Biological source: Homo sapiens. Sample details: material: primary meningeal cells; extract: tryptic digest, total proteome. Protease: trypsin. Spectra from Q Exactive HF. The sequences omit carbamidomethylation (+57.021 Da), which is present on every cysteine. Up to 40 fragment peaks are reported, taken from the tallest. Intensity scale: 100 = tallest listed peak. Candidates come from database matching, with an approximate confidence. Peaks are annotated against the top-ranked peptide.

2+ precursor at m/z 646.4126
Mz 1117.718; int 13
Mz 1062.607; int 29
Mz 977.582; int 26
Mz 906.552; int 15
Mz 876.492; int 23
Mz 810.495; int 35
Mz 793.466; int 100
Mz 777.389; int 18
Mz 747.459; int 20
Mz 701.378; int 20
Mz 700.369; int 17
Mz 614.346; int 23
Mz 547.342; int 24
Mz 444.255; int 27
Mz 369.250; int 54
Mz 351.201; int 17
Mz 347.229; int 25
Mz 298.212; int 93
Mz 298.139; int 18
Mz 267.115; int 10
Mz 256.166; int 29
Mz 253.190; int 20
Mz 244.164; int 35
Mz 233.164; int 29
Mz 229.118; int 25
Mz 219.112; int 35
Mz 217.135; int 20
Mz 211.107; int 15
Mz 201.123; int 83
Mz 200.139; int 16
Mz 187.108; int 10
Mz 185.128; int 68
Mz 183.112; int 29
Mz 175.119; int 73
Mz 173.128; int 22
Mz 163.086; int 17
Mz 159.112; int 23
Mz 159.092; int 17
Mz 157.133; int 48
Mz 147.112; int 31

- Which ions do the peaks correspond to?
  m/z 175.119: y(1)+
m/z 444.255: y(4)+
m/z 810.495: y(7)+
m/z 185.128: b(2)+
m/z 298.212: b(3)+
m/z 369.250: b(4)+
m/z 1117.718: b(11)+
m/z 793.466: y(7)-NH3+
m/z 906.552: y(8)-NH3+
m/z 977.582: y(9)-NH3+
m/z 157.133: a(2)+

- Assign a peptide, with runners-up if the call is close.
  ALLALPIRPATR
Certainty: near certain, 99%
Close rivals: none found

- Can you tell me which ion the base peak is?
  You are looking at y(7)-NH3+ at m/z 793.466, which corresponds to the last 7 residues (PIRPATR), charge 1+ after loss of ammonia.

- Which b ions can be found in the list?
  b2, b3, b4 and b11.